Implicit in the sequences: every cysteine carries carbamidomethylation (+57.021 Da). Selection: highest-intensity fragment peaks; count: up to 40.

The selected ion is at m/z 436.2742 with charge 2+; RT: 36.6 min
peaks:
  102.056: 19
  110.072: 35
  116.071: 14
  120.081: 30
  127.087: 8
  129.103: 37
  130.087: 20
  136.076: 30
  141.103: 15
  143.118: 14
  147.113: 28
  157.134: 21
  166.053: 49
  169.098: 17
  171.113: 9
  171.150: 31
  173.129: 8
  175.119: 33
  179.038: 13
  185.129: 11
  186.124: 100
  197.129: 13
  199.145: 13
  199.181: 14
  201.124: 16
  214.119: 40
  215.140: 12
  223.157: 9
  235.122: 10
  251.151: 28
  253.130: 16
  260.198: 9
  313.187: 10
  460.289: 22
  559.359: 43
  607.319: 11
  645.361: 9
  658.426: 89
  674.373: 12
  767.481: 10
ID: NVVVTAIR
How sure: probable, 95%
Calculated mass: 870.5287 Da
Precursor mass error: +5.9 ppm
Share of listed intensity explained: 36%
From protein: Transcriptional repressor NF-X1 (NFX1, Q12986)
Residues: 1055-1062
Species: Homo sapiens
Order not shown by the fragments: N1-V2, T5-I7
Annotation:
a2: 186.124
y6: 658.426
y5: 559.359
b2: 214.119
y1: 175.119
y4: 460.289
b3: 313.187

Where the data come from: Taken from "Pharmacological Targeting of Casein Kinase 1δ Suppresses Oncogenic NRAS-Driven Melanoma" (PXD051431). The sample was prepared from Homo sapiens. Experimental condition: strain: SK-MEL-103; material: cells; treatment: bait: empty vector (FLAG-S); extract: tandem affinity purification (anti-FLAG then S-protein). Enzymatic digestion was performed using trypsin. Acquisition: HCD on Q Exactive.